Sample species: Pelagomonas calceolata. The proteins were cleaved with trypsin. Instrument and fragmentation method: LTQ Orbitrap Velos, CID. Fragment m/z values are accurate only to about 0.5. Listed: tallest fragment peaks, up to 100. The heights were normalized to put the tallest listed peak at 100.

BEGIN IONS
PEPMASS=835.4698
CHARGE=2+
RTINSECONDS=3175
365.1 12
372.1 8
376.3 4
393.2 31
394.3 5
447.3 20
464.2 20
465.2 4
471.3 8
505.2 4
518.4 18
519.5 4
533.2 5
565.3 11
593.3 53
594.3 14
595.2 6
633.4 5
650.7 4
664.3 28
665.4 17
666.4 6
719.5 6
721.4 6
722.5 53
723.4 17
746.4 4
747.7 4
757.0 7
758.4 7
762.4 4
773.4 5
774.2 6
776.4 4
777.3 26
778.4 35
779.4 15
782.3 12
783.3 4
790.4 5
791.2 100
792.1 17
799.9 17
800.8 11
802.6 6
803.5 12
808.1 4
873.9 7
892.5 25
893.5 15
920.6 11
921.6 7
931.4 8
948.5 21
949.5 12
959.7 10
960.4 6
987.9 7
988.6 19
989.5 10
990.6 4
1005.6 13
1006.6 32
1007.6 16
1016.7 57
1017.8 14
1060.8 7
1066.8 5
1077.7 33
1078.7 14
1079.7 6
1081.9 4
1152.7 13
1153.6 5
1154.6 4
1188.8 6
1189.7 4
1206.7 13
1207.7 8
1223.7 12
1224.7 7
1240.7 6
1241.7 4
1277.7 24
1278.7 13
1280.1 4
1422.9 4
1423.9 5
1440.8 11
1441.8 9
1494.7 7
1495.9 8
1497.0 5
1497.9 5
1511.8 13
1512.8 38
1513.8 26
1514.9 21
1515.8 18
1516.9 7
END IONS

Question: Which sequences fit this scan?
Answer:
1. [TMT6plex]-YAEANGLGFAK[TMT6plex]A | 99%

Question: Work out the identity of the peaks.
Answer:
a1 365.1
b1 393.2
b1 isotope 394.3
y2 447.3
b2 464.2
b2 isotope 465.2
y3 518.4
y3 isotope 519.5
a3 565.3
b3 593.3
b3 isotope 594.3
b4 664.3
y4 665.4
y4 isotope 666.4
y5 722.5
y5 isotope 723.4
b5 778.4
b5 isotope 779.4
b11^2 791.2
y7 892.5
y7 isotope 893.5
b7-NH3 931.4
b7 948.5
b7 isotope 949.5
y8-H2O or b8-NH3 988.6
b8 1005.6
y8 1006.6
y8 isotope 1007.6
y9 1077.7
y9 isotope 1078.7
b9 1152.7
b9 isotope 1153.6
y10 1206.7
y10 isotope 1207.7
b10 1223.7
b10 isotope 1224.7
y11 1277.7
y11 isotope 1278.7

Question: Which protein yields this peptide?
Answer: Photosystem II reaction center Psb28 protein (PECAL_4P05240, A0A8J2SUI5), residues 139 to 150.

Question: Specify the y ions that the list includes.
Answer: y2, y3, y4, y5, y7, y8, y9, y10 and y11.